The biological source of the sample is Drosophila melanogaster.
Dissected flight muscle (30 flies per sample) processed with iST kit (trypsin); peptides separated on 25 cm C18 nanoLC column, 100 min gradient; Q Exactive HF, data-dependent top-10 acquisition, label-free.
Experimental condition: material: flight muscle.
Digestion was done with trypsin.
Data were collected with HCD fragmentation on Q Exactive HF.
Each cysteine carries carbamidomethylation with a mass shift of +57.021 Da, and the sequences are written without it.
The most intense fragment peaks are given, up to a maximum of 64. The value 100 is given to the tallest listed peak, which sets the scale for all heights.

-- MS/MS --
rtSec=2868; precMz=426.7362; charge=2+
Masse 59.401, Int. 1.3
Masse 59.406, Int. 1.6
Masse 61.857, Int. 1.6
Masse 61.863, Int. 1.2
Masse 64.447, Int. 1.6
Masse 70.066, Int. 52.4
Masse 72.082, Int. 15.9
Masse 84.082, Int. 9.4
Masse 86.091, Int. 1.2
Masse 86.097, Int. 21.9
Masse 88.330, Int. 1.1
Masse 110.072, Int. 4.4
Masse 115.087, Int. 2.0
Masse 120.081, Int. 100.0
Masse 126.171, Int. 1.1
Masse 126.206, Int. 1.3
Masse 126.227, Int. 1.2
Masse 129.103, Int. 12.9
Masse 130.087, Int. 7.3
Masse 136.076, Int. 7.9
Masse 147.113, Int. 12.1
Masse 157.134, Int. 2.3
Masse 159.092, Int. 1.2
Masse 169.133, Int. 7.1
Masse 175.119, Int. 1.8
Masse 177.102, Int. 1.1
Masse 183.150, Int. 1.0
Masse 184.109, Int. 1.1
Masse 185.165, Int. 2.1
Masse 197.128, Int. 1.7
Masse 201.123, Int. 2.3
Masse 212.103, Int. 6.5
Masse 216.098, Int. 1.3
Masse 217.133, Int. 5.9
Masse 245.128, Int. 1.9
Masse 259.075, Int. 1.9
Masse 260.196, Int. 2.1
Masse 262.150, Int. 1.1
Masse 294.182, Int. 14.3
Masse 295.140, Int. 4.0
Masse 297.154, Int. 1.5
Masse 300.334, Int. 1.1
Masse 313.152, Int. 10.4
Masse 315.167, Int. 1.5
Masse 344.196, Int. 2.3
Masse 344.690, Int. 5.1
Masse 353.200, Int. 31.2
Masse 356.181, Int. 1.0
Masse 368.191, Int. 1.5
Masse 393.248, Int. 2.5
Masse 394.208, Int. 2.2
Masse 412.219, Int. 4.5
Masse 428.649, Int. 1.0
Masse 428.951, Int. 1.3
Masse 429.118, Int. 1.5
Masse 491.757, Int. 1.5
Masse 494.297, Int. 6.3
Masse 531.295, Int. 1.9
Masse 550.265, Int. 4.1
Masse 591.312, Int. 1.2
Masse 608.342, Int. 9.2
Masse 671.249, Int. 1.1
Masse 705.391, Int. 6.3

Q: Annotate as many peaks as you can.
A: 70.07 (imm. P), 72.08 (imm. V), 84.08 (imm. K-NH3), 120.08 (imm. F), 129.10 (y1-H2O), 130.09 (y1-NH3), 147.11 (y1), 184.11 (int PN-CO), 201.12 (int TV), 212.10 (int PN), 216.10 (int NT), 217.13 (a2), 245.13 (b2), 294.18 (y2), 295.14 (int PNT-H2O), 297.15 (int NTV-H2O), 313.15 (int PNT), 315.17 (int NTV), 344.20 (y6-H2O²⁺), 344.69 (y6-NH3²⁺), 353.20 (y6²⁺), 393.25 (y3), 412.22 (int PNTV), 494.30 (y4), 591.31 (y5-NH3), 608.34 (y5), 705.39 (y6)

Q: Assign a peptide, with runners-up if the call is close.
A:
#1 FPNTVFK, confident

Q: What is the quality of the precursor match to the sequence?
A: Computed m/z 426.7343, giving +4.3 ppm error.

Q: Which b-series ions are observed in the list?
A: b2.